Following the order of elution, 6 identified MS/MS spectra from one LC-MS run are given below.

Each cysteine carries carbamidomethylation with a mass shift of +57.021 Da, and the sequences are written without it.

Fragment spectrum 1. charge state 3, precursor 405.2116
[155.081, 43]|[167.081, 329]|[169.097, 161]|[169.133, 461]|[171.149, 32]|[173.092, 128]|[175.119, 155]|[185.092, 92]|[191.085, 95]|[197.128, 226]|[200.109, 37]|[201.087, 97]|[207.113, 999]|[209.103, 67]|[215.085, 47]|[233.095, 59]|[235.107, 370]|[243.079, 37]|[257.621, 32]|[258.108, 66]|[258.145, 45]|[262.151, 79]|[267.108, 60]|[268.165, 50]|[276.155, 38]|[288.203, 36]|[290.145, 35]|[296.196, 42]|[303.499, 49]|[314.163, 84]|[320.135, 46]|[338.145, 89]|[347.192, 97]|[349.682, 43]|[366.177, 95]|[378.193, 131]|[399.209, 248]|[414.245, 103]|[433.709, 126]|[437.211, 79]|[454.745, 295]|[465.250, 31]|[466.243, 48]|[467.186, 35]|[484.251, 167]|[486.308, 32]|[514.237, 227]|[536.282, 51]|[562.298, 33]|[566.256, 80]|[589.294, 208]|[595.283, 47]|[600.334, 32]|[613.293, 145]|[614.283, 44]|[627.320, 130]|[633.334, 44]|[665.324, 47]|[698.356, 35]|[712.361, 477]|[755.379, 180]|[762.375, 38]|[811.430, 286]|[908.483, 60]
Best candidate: AYAPVVEHAEK
Posterior probability: 99%
Error: -0.8 ppm
Identified fragments:
[155.081, 43] "?"|[167.081, 329] "?"|[169.097, 161] "internal AP"|[169.133, 461] "internal PV-CO"|[171.149, 32] "?"|[173.092, 128] "internal AE-CO"|[175.119, 155] "?"|[185.092, 92] "?"|[191.085, 95] "?"|[197.128, 226] "internal PV"|[200.109, 37] "?"|[201.087, 97] "internal AE"|[207.113, 999] "a(2)"|[209.103, 67] "internal HA"|[215.085, 47] "?"|[233.095, 59] "?"|[235.107, 370] "b(2)"|[243.079, 37] "?"|[257.621, 32] "?"|[258.108, 66] "?"|[258.145, 45] "y(2)-H2O"|[262.151, 79] "?"|[267.108, 60] "internal EH"|[268.165, 50] "internal APV"|[276.155, 38] "y(2)"|[288.203, 36] "?"|[290.145, 35] "?"|[296.196, 42] "internal PVV"|[303.499, 49] "y(8)+++"|[314.163, 84] "?"|[320.135, 46] "internal EHA-H2O"|[338.145, 89] "internal EHA"|[347.192, 97] "y(3)"|[349.682, 43] "?"|[366.177, 95] "internal VEH"|[378.193, 131] "?"|[399.209, 248] "parent-H2O+++"|[414.245, 103] "?"|[433.709, 126] "?"|[437.211, 79] "internal VEHA"|[454.745, 295] "y(8)++"|[465.250, 31] "?"|[466.243, 48] "y(4)-H2O"|[467.186, 35] "internal EHAE"|[484.251, 167] "y(4)"|[486.308, 32] "?"|[514.237, 227] "?"|[536.282, 51] "?"|[562.298, 33] "internal PVVEH"|[566.256, 80] "?"|[589.294, 208] "?"|[595.283, 47] "y(5)-H2O"|[600.334, 32] "?"|[613.293, 145] "y(5)"|[614.283, 44] "?"|[627.320, 130] "?"|[633.334, 44] "internal PVVEHA"|[665.324, 47] "?"|[698.356, 35] "?"|[712.361, 477] "y(6)"|[755.379, 180] "?"|[762.375, 38] "?"|[811.430, 286] "y(7)"|[908.483, 60] "y(8)"
Probably co-isolated: EMAEGALDHSR, charge 3, m/z 405.85; its peaks: y(1) 175.119, y(2) 262.151, y(4) 514.237, y(5) 627.320, y(6) 698.356, y(7) 755.379

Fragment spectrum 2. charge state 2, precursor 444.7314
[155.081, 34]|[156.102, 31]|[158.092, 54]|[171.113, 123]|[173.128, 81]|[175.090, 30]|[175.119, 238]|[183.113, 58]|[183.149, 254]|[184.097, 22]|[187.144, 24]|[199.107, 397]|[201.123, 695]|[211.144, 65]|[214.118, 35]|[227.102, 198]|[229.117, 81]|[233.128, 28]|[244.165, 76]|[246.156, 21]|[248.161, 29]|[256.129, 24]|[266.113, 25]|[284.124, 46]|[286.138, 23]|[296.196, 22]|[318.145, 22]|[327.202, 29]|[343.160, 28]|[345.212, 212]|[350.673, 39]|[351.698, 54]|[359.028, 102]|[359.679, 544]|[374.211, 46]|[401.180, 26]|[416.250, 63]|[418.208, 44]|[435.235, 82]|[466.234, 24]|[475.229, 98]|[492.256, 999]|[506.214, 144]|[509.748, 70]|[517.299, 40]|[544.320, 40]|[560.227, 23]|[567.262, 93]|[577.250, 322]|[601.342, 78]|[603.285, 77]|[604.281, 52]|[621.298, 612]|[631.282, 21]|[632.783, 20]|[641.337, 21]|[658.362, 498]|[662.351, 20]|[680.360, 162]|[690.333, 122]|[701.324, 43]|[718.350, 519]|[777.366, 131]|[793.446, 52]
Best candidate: AVPEGPYR
Posterior probability: 99%
Error: -2.1 ppm
Identified fragments:
[155.081, 34] "internal GP"|[156.102, 31] "?"|[158.092, 54] "y(1)-NH3"|[171.113, 123] "b(2)"|[173.128, 81] "?"|[175.090, 30] "?"|[175.119, 238] "y(1)"|[183.113, 58] "?"|[183.149, 254] "?"|[184.097, 22] "?"|[187.144, 24] "?"|[199.107, 397] "internal PE-CO"|[201.123, 695] "?"|[211.144, 65] "?"|[214.118, 35] "?"|[227.102, 198] "internal PE"|[229.117, 81] "?"|[233.128, 28] "?"|[244.165, 76] "?"|[246.156, 21] "?"|[248.161, 29] "?"|[256.129, 24] "?"|[266.113, 25] "internal PEG-H2O"|[284.124, 46] "internal PEG"|[286.138, 23] "?"|[296.196, 22] "?"|[318.145, 22] "internal GPY"|[327.202, 29] "?"|[343.160, 28] "?"|[345.212, 212] "?"|[350.673, 39] "y(6)-H2O++"|[351.698, 54] "?"|[359.028, 102] "?"|[359.679, 544] "y(6)++"|[374.211, 46] "?"|[401.180, 26] "?"|[416.250, 63] "?"|[418.208, 44] "y(3)-NH3"|[435.235, 82] "y(3)"|[466.234, 24] "?"|[475.229, 98] "y(4)-NH3"|[492.256, 999] "y(4)"|[506.214, 144] "?"|[509.748, 70] "?"|[517.299, 40] "?"|[544.320, 40] "?"|[560.227, 23] "?"|[567.262, 93] "?"|[577.250, 322] "?"|[601.342, 78] "?"|[603.285, 77] "y(5)-H2O"|[604.281, 52] "?"|[621.298, 612] "y(5)"|[631.282, 21] "?"|[632.783, 20] "?"|[641.337, 21] "?"|[658.362, 498] "?"|[662.351, 20] "?"|[680.360, 162] "?"|[690.333, 122] "?"|[701.324, 43] "y(6)-NH3"|[718.350, 519] "y(6)"|[777.366, 131] "?"|[793.446, 52] "?"
Probably co-isolated: LSIAGNCR, charge 2, m/z 445.73; its peaks: b(2) 201.123, y(4) 506.214, y(5) 577.250, y(6) 690.333, y(7) 777.366

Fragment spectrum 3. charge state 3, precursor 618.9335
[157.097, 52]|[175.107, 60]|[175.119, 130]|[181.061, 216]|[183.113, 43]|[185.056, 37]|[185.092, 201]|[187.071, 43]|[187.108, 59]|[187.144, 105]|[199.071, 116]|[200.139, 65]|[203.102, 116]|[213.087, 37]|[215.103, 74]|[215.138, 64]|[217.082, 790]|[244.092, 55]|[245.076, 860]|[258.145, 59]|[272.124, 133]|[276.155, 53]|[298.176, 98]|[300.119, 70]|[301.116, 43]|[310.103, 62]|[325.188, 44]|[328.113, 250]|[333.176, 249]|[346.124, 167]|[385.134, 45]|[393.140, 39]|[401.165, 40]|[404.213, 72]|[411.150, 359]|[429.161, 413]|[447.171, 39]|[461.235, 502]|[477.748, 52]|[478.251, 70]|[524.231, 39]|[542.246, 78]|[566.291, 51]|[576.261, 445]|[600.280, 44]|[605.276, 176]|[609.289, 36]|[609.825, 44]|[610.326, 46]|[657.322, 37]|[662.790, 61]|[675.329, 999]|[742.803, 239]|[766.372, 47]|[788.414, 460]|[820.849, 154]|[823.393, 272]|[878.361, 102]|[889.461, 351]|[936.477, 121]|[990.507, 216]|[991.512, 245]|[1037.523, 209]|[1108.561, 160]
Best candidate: VDGVCDNCGSTEMVRR
Posterior probability: 90%
Error: -1.7 ppm
Identified fragments:
[157.097, 52] "?"|[175.107, 60] "?"|[175.119, 130] "y(1)"|[181.061, 216] "?"|[183.113, 43] "?"|[185.056, 37] "?"|[185.092, 201] "?"|[187.071, 43] "?"|[187.108, 59] "a(2)"|[187.144, 105] "?"|[199.071, 116] "?"|[200.139, 65] "?"|[203.102, 116] "?"|[213.087, 37] "?"|[215.103, 74] "b(2)"|[215.138, 64] "?"|[217.082, 790] "?"|[244.092, 55] "?"|[245.076, 860] "?"|[258.145, 59] "?"|[272.124, 133] "b(3)"|[276.155, 53] "?"|[298.176, 98] "?"|[300.119, 70] "?"|[301.116, 43] "?"|[310.103, 62] "?"|[325.188, 44] "?"|[328.113, 250] "?"|[333.176, 249] "?"|[346.124, 167] "?"|[385.134, 45] "?"|[393.140, 39] "?"|[401.165, 40] "?"|[404.213, 72] "?"|[411.150, 359] "?"|[429.161, 413] "?"|[447.171, 39] "?"|[461.235, 502] "?"|[477.748, 52] "?"|[478.251, 70] "?"|[524.231, 39] "?"|[542.246, 78] "?"|[566.291, 51] "?"|[576.261, 445] "?"|[600.280, 44] "?"|[605.276, 176] "y(10)++"|[609.289, 36] "?"|[609.825, 44] "?"|[610.326, 46] "?"|[657.322, 37] "?"|[662.790, 61] "y(11)++"|[675.329, 999] "?"|[742.803, 239] "y(12)++"|[766.372, 47] "?"|[788.414, 460] "?"|[820.849, 154] "y(14)++"|[823.393, 272] "?"|[878.361, 102] "y(15)++"|[889.461, 351] "?"|[936.477, 121] "?"|[990.507, 216] "?"|[991.512, 245] "?"|[1037.523, 209] "?"|[1108.561, 160] "?"
Probably co-isolated: DETTIVDGAGEK, charge 2, m/z 617.79; its peaks: b(2) 245.076, y(2) 276.155, y(3) 333.176, b(3) 346.124, y(4) 404.213, b(4) 447.171, y(5) 461.235, y(6) 576.261, y(7) 675.329, y(8) 788.414, y(9) 889.461, y(10) 990.507

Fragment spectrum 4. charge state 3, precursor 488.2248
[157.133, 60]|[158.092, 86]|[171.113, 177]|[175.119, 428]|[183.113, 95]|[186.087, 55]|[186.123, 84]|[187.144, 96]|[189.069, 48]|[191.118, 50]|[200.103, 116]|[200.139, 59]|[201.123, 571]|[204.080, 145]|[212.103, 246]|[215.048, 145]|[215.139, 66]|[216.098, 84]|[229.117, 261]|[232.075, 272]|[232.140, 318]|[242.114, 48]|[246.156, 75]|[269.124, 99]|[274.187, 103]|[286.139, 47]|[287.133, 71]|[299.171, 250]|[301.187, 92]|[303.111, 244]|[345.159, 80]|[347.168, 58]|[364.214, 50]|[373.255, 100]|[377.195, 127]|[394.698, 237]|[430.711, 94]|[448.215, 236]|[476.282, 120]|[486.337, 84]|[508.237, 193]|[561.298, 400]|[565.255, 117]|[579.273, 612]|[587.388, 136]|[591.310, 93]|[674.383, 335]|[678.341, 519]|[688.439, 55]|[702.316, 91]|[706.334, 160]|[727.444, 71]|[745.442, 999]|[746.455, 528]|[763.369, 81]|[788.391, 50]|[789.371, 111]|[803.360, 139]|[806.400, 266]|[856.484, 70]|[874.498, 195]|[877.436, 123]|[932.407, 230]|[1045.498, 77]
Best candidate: MGGATIETHCMVR
Posterior probability: 90%
Error: -0.1 ppm
Identified fragments:
[157.133, 60] "?"|[158.092, 86] "y(1)-NH3"|[171.113, 177] "?"|[175.119, 428] "y(1)"|[183.113, 95] "?"|[186.087, 55] "?"|[186.123, 84] "?"|[187.144, 96] "?"|[189.069, 48] "b(2)"|[191.118, 50] "?"|[200.103, 116] "?"|[200.139, 59] "?"|[201.123, 571] "?"|[204.080, 145] "?"|[212.103, 246] "?"|[215.048, 145] "?"|[215.139, 66] "?"|[216.098, 84] "?"|[229.117, 261] "?"|[232.075, 272] "?"|[232.140, 318] "?"|[242.114, 48] "?"|[246.156, 75] "?"|[269.124, 99] "?"|[274.187, 103] "y(2)"|[286.139, 47] "?"|[287.133, 71] "?"|[299.171, 250] "?"|[301.187, 92] "?"|[303.111, 244] "?"|[345.159, 80] "?"|[347.168, 58] "?"|[364.214, 50] "?"|[373.255, 100] "?"|[377.195, 127] "?"|[394.698, 237] "?"|[430.711, 94] "?"|[448.215, 236] "?"|[476.282, 120] "?"|[486.337, 84] "?"|[508.237, 193] "?"|[561.298, 400] "?"|[565.255, 117] "y(4)"|[579.273, 612] "?"|[587.388, 136] "?"|[591.310, 93] "?"|[674.383, 335] "?"|[678.341, 519] "?"|[688.439, 55] "?"|[702.316, 91] "y(5)"|[706.334, 160] "?"|[727.444, 71] "?"|[745.442, 999] "?"|[746.455, 528] "?"|[763.369, 81] "?"|[788.391, 50] "?"|[789.371, 111] "?"|[803.360, 139] "y(6)"|[806.400, 266] "?"|[856.484, 70] "?"|[874.498, 195] "?"|[877.436, 123] "?"|[932.407, 230] "y(7)"|[1045.498, 77] "y(8)"
Probably co-isolated: ACALLTDGR, charge 2, m/z 488.75; its peaks: b(2) 232.075, y(2) 232.140, b(3) 303.111, y(3) 347.168, y(4) 448.215, y(5) 561.298, y(6) 674.383

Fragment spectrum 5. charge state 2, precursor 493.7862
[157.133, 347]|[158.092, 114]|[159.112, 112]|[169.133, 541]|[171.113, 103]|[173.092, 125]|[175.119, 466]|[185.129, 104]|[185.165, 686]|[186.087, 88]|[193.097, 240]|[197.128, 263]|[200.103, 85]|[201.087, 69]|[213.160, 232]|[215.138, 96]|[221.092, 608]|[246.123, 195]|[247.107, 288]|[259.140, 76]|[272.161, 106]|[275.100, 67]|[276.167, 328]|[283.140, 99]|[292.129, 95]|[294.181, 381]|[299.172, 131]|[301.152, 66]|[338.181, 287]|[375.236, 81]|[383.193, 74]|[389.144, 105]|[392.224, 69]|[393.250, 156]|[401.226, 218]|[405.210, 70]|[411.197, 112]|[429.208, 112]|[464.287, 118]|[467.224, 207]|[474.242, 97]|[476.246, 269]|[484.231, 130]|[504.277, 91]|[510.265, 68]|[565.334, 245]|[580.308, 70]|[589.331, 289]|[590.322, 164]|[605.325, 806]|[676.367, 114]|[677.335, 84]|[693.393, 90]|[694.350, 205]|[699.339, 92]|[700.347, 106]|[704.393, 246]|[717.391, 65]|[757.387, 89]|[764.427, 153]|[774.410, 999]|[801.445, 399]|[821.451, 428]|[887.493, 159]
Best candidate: VLGQLAETR
Posterior probability: 99%
Error: +2.2 ppm
Identified fragments:
[157.133, 347] "?"|[158.092, 114] "y(1)-NH3"|[159.112, 112] "?"|[169.133, 541] "?"|[171.113, 103] "?"|[173.092, 125] "?"|[175.119, 466] "y(1)"|[185.129, 104] "?"|[185.165, 686] "a(2)"|[186.087, 88] "?"|[193.097, 240] "?"|[197.128, 263] "?"|[200.103, 85] "?"|[201.087, 69] "?"|[213.160, 232] "b(2)"|[215.138, 96] "?"|[221.092, 608] "?"|[246.123, 195] "?"|[247.107, 288] "?"|[259.140, 76] "y(2)-NH3"|[272.161, 106] "?"|[275.100, 67] "?"|[276.167, 328] "y(2)"|[283.140, 99] "?"|[292.129, 95] "?"|[294.181, 381] "?"|[299.172, 131] "internal LGQ"|[301.152, 66] "?"|[338.181, 287] "?"|[375.236, 81] "?"|[383.193, 74] "?"|[389.144, 105] "?"|[392.224, 69] "?"|[393.250, 156] "?"|[401.226, 218] "?"|[405.210, 70] "y(3)"|[411.197, 112] "?"|[429.208, 112] "?"|[464.287, 118] "?"|[467.224, 207] "?"|[474.242, 97] "?"|[476.246, 269] "y(4)"|[484.231, 130] "?"|[504.277, 91] "?"|[510.265, 68] "?"|[565.334, 245] "b(6)-NH3"|[580.308, 70] "?"|[589.331, 289] "y(5)"|[590.322, 164] "?"|[605.325, 806] "?"|[676.367, 114] "?"|[677.335, 84] "?"|[693.393, 90] "b(7)-H2O"|[694.350, 205] "?"|[699.339, 92] "?"|[700.347, 106] "?"|[704.393, 246] "?"|[717.391, 65] "y(6)"|[757.387, 89] "y(7)-NH3"|[764.427, 153] "?"|[774.410, 999] "y(7)"|[801.445, 399] "?"|[821.451, 428] "?"|[887.493, 159] "y(8)"
Probably co-isolated: AIPVTEVTR, charge 2, m/z 493.29; its peaks: b(2) 185.129, y(3) 375.236, y(4) 504.277, y(5) 605.325, y(6) 704.393, y(7) 801.445

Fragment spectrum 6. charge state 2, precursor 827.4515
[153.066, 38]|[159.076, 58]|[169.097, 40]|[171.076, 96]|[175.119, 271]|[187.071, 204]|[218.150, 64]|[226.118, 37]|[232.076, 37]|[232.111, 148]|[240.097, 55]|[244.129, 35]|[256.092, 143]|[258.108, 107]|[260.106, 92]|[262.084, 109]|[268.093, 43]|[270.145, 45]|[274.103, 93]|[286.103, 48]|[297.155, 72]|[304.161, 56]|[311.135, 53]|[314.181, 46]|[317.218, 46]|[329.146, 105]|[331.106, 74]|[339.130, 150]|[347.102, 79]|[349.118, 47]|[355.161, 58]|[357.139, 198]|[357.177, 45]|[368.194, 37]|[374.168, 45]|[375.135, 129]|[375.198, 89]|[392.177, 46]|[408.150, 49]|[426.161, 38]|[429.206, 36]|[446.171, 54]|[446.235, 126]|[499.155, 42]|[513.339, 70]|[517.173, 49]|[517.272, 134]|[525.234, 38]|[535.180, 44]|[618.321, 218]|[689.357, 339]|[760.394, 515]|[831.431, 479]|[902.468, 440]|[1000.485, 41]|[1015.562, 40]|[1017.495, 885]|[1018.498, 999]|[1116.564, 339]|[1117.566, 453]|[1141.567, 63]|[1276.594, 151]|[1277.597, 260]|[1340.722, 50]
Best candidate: KANPEVNMVSAPVVAK
Posterior probability: 90%
Error: -2.1 ppm
Identified fragments:
[153.066, 38] "?"|[159.076, 58] "?"|[169.097, 40] "?"|[171.076, 96] "?"|[175.119, 271] "?"|[187.071, 204] "?"|[218.150, 64] "y(2)"|[226.118, 37] "?"|[232.076, 37] "?"|[232.111, 148] "?"|[240.097, 55] "?"|[244.129, 35] "?"|[256.092, 143] "?"|[258.108, 107] "?"|[260.106, 92] "?"|[262.084, 109] "?"|[268.093, 43] "?"|[270.145, 45] "?"|[274.103, 93] "?"|[286.103, 48] "?"|[297.155, 72] "b(3)-NH3"|[304.161, 56] "?"|[311.135, 53] "?"|[314.181, 46] "b(3)"|[317.218, 46] "y(3)"|[329.146, 105] "?"|[331.106, 74] "?"|[339.130, 150] "?"|[347.102, 79] "?"|[349.118, 47] "?"|[355.161, 58] "?"|[357.139, 198] "?"|[357.177, 45] "?"|[368.194, 37] "?"|[374.168, 45] "?"|[375.135, 129] "?"|[375.198, 89] "?"|[392.177, 46] "?"|[408.150, 49] "?"|[426.161, 38] "?"|[429.206, 36] "?"|[446.171, 54] "?"|[446.235, 126] "?"|[499.155, 42] "?"|[513.339, 70] "y(5)"|[517.173, 49] "?"|[517.272, 134] "?"|[525.234, 38] "?"|[535.180, 44] "?"|[618.321, 218] "?"|[689.357, 339] "?"|[760.394, 515] "?"|[831.431, 479] "?"|[902.468, 440] "?"|[1000.485, 41] "?"|[1015.562, 40] "y(10)"|[1017.495, 885] "?"|[1018.498, 999] "?"|[1116.564, 339] "?"|[1117.566, 453] "?"|[1141.567, 63] "b(11)"|[1276.594, 151] "?"|[1277.597, 260] "?"|[1340.722, 50] "y(13)"
Probably co-isolated: ADSTCVDAAAATAAAER, charge 2, m/z 825.87; its peaks: y(1) 175.119, b(2) 187.071, b(3) 274.103, y(2) 304.161, y(3) 375.198, y(4) 446.235, y(5) 517.272, b(5) 535.180, y(6) 618.321, y(7) 689.357, y(8) 760.394, y(9) 831.431, y(10) 902.468, y(11) 1017.495, y(12) 1116.564, y(13) 1276.594

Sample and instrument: The study's record names Alteromonas macleodii and Ruegeria pomeroyi DSS-3. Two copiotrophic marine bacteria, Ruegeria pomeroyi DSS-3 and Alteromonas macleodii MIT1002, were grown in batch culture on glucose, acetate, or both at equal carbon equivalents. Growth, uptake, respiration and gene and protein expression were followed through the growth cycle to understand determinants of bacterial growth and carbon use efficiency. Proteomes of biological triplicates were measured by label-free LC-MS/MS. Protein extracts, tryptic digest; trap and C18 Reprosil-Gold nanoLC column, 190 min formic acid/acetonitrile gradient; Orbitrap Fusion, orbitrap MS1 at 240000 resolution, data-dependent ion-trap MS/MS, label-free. The protein sample was treated with trypsin for digestion. Acquisition was done on Orbitrap Fusion.